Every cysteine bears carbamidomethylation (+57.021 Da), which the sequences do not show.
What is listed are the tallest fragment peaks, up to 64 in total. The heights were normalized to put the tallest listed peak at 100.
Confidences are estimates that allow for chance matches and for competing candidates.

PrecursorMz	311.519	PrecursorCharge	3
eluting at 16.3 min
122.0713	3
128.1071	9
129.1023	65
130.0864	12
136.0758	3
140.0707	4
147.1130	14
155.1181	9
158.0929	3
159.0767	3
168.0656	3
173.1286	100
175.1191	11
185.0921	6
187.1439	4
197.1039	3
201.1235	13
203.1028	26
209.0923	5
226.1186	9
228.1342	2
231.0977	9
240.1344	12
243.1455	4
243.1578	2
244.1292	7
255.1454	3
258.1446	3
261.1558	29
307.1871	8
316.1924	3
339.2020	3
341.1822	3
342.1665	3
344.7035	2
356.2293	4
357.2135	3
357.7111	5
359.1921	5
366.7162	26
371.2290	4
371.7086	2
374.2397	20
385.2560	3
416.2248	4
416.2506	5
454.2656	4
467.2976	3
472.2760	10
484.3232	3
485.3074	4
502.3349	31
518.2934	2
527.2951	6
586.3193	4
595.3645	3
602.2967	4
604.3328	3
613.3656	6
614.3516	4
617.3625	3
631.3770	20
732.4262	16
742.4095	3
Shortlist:
* TVTEKINK	confident, 99%
Chemical formula: C40H73N11O14
Calculated mass: 931.5338 Da
Explained intensity: 78%
Bonds covered: 7 of 7
Observed mass: 931.535 Da
Order not fixed by the main ion series: none
Marked peaks: 129.1023 y1-H2O+, 130.0864 y1-NH3+, 147.1130 y1+, 173.1286 a2+, 201.1235 b2+, 203.1028 internal TE-CO, 228.1342 internal IN, 231.0977 internal TE, 240.1344 internal EK-H2O, 243.1455 y2-H2O+, 243.1578 y4-NH3++, 244.1292 y2-NH3+, 258.1446 internal EK, 261.1558 y2+, 307.1871 y5-H2O++, 316.1924 y5++, 341.1822 internal TEK-H2O, 356.2293 y3-H2O+, 357.2135 y3-NH3+, 357.7111 y6-H2O++, 359.1921 internal TEK, 366.7162 y6++, 371.2290 internal EKI, 374.2397 y3+, 416.2506 y7++, 472.2760 internal TEKI, 484.3232 y4-H2O+, 485.3074 y4-NH3+, 502.3349 y4+, 613.3656 y5-H2O+, 614.3516 y5-NH3+, 631.3770 y5+, 732.4262 y6+

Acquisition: Sample: Homo sapiens. Conditions of this sample: clinical group: histologically normal; time: fetal; material: gut; extract: basic reversed-phase peptide fractionation; method: basic reversed-phase fractionation, LTQ Orbitrap Elite; fraction: 10. Digestion was done with trypsin. The method of fragmentation was HCD.